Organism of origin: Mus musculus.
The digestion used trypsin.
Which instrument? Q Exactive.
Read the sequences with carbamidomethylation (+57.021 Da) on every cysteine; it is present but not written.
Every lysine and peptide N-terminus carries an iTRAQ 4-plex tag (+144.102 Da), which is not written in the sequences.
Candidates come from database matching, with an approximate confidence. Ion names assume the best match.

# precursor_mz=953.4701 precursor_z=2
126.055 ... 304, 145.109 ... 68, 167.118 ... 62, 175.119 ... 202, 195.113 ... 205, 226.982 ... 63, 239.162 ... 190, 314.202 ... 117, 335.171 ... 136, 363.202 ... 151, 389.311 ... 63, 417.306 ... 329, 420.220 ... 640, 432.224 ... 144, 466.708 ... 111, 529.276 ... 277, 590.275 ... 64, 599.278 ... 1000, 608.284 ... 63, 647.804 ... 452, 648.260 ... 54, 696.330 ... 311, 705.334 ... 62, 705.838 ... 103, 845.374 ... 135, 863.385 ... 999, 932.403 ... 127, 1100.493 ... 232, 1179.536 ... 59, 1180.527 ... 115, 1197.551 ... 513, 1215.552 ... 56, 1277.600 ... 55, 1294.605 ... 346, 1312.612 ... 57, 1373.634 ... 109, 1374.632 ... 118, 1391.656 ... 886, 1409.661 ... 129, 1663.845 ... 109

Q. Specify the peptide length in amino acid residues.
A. The peptide has 16 residues.

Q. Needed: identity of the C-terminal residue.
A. The residue is arginine (R).

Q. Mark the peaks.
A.
mz,ion
175.119,y1 +R
420.220,y4 +SSA
863.385,y9
648.260,y13^2+
417.306,b1 +K
845.374,y9-H2O
932.403,y10-H3PO4
466.708,y10-H3PO4^2+
1100.493,y12-H3PO4
1197.551,y13-H3PO4
599.278,y13-H3PO4^2+
1294.605,y14-H3PO4
647.804,y14-H3PO4^2+
1391.656,y15-H3PO4
696.330,y15-H3PO4^2+
389.311,a1
167.118,int. PP-CO
195.113,int. PP
363.202,int. PPPA
145.109,whole tag

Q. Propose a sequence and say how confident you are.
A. KPPPPAS[+79.9663]PGSSDSSAR
ID confidence: 95%